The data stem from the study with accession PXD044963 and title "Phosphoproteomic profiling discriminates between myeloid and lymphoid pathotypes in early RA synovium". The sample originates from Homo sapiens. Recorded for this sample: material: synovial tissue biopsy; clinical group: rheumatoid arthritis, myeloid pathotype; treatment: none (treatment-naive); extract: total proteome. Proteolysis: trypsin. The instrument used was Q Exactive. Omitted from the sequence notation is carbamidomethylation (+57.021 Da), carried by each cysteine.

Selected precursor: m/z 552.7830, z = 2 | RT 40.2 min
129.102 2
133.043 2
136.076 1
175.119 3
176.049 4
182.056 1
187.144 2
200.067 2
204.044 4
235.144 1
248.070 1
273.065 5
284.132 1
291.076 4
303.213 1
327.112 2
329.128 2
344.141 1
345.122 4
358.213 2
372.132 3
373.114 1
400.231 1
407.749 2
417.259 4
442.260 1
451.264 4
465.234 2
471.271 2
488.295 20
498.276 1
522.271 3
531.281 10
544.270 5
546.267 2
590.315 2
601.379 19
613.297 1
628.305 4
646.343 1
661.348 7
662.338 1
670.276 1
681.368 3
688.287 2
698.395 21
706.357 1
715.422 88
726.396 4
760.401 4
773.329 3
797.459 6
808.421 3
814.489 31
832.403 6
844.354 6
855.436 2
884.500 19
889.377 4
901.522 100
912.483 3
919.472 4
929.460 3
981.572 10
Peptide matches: {"[+43.0058]-CSVNLANKR": 0.90}
Modifications: carbamylation on the N-terminus
Molecular formula: C43H77N17O15S
Theoretical neutral mass: 1103.5506 Da
Precursor mass error: +0.8 ppm
Matched intensity: 75%
Bond coverage: 8 of 8
Observed mass: 1103.551 Da
Residues the ladder does not order: none
Ion assignments:
ion	m/z
immonium C(cam)	133.043
y1	175.119
a1	176.049
b1	204.044
b2-H2O	273.065
b2	291.076
y2	303.213
y6++	358.213
b3-H2O	372.132
y3-NH3	400.231
y7++	407.749
y3	417.259
y8-H2O++	442.260
y8++	451.264
y4-NH3	471.271
y4	488.295
prec-NH3++	544.270
y5	601.379
y6-NH3	698.395
y6	715.422
y7-NH3	797.459
y7	814.489
y8-NH3	884.500
y8	901.522